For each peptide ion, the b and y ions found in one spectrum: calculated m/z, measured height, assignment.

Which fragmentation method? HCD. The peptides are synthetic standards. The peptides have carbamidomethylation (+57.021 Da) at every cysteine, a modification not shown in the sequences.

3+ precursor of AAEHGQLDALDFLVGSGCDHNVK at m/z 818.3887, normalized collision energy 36
143.081 40 b2+
147.113 190 y1+
246.181 30 y2+
360.224 160 y3+
409.183 120 b4+
411.691 140 b8++
415.185 150 y7++
447.209 190 b9++
458.701 70 y8++
466.204 110 b5+
487.211 120 y9++
497.283 400 y4+
536.746 80 y10++
561.265 170 b11++
594.263 300 b6+
612.310 130 y5+
707.347 290 b7+
772.341 40 y6+
822.374 519 b8+
829.362 170 y7+
893.411 669 b9+
916.394 170 y8+
973.416 769 y9+
1006.495 150 b10+
1072.484 400 y10+
1104.492 80 b21++
1121.522 999 b11+
1185.568 130 y11+
1268.591 290 b12+
1381.675 80 b13+

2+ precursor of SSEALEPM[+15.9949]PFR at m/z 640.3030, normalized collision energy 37
175.071 262 b2+
175.119 115 y1+
304.114 295 b3+
332.168 131 y5++
375.151 295 b4+
419.240 311 y3+
488.235 33 b5+
566.276 33 y4+
663.328 999 y5+
792.371 311 y6+
905.455 213 y7+
976.492 98 y8+
1105.535 33 y9+

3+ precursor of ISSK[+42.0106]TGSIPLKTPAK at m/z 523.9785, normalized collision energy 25
147.113 30 y1+
201.123 160 b2+
315.203 40 y3+
352.185 10 b7++
377.745 330 y7++
416.250 30 y4+
434.287 10 y8++
458.261 10 b4+
506.314 80 y10++
544.345 20 y5+
556.837 230 y11++
616.330 10 b6+
641.890 120 y12++
657.429 20 y6+
676.893 20 b13++
685.406 779 y13++
703.362 50 b7+
712.411 10 b14++
728.922 999 y14++
754.482 310 y7+
816.446 20 b8+
1011.620 30 y10+
1112.667 30 y11+